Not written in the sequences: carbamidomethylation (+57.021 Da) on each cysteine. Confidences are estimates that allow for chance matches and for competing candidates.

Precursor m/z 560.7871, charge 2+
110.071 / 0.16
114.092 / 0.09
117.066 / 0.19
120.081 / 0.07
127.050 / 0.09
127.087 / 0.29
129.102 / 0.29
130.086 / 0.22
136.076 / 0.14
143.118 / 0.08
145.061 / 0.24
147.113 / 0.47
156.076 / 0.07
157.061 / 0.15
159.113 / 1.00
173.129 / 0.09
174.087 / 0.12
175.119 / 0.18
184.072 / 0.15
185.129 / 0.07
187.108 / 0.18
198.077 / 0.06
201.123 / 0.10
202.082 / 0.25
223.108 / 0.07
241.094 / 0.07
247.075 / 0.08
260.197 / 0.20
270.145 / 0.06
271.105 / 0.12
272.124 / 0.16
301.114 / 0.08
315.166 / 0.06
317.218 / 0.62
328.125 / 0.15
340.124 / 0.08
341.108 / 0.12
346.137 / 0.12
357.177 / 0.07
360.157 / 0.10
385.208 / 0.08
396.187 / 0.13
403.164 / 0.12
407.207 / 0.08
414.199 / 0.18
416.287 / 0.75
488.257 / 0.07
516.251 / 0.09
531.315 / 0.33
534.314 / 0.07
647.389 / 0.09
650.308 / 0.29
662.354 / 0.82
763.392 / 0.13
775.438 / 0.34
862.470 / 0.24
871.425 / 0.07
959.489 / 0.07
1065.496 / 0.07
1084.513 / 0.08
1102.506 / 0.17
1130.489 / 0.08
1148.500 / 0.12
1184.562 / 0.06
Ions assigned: 662.354 [y6], 416.287 [y4], 317.218 [y3], 147.113 [y1], 775.438 [y7], 531.315 [y5], 129.102 [y1-H2O], 202.082 [int(SN)], 862.470 [y8], 145.061 [b2], 130.086 [y1-NH3], 260.197 [y2], 117.066 [a2], 272.124 [int(DVG)], 328.125 [b4-H2O], 184.072 [int(SN-H2O)], 174.087 [int(SN-CO)], 346.137 [b4], 403.164 [int(MDVG)], 201.123 [int(SL)], 360.157 [int(LMD)], 173.129 [int(SL-CO)], 127.050 [b2-H2O], 385.208 [int(DVGL)], 247.075 [int(MD)], 959.489 [y9-NH3], 241.094 [b3-H2O], 315.166 [int(NSL)]
Leading candidate: GSNSLMDVGLK
Chance of being right: 99%
Runners-up: nothing close
Mods: none | Elemental formula: C46H81N13O17S | Precursor error: +0.2 ppm | Cleavages seen: 9 of 10 | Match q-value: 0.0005 | Source protein: SFRICE_001184 (SFRICE_001184, A0A2H1VVK1) | Residues: 414-424 | Organism: Spodoptera frugiperda | Precursor neutral mass: 1119.560 Da | Order taken from the database: G1-S2

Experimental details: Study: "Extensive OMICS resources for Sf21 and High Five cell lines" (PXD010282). Species listed for the study: Spodoptera frugiperda and Trichoplusia ni. Sample details: strain: Sf21; material: cells; extract: tryptic peptides, high pH reversed-phase prefractionated; method: MaxQuant Andromeda peak list, HCD FTMS. The digesting enzyme was trypsin. These are deconvoluted peaks, so an ion of higher charge, the precursor included, can appear at its 1+ m/z.